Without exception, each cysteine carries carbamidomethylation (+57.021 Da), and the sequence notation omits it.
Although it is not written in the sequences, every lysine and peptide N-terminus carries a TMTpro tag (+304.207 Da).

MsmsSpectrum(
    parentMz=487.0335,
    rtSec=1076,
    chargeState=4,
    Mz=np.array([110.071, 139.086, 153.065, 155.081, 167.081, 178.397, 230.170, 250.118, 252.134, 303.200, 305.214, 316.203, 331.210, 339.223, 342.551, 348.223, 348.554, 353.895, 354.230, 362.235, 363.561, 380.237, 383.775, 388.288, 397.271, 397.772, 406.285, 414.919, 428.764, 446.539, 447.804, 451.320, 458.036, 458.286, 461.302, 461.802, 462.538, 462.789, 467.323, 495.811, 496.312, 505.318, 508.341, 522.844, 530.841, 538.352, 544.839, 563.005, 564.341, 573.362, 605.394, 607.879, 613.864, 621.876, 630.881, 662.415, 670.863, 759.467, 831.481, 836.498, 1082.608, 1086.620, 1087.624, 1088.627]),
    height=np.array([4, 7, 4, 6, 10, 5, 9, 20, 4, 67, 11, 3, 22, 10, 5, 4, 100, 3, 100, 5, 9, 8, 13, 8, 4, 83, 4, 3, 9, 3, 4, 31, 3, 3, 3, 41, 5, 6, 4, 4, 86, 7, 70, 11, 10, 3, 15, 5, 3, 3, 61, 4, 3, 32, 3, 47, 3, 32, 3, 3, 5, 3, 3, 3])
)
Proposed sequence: GKQS(ph)PPGPGK (firm)
Chemical formula: C65[13C]21H145N16[15N]6O25P
Theoretical neutral mass: 1944.1015 Da
Precursor mass error: +1.7 ppm
Bond coverage: 9 of 9
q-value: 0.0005
From protein: Zinc finger protein 217 (ZNF217, O75362)
Species: Homo sapiens
Precursor neutral mass: 1944.105 Da
Annotated peaks:
155.081 internal PG
252.134 internal PPG
303.200 y3^2+
305.214 intact tag
362.235 b1
380.237 y5^2+
397.772 b2^2+
428.764 y6^2+
451.320 y1
461.802 b3^2+
462.538 precursor-H3PO4^4+
462.789 precursor-H3PO4^4+ isotope
496.312 b4-H3PO4^2+
508.341 y2
544.839 b5-H3PO4^2+
605.394 y3
621.876 b7-H3PO4^2+
662.415 y4
670.863 b7^2+
759.467 y5

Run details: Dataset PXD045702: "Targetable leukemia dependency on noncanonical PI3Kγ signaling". Material from Homo sapiens was analysed. Sample conditions: extract: phosphopeptide enrichment (Fe-NTA). The digesting enzyme was trypsin. Measured on Orbitrap Fusion Lumos (HCD).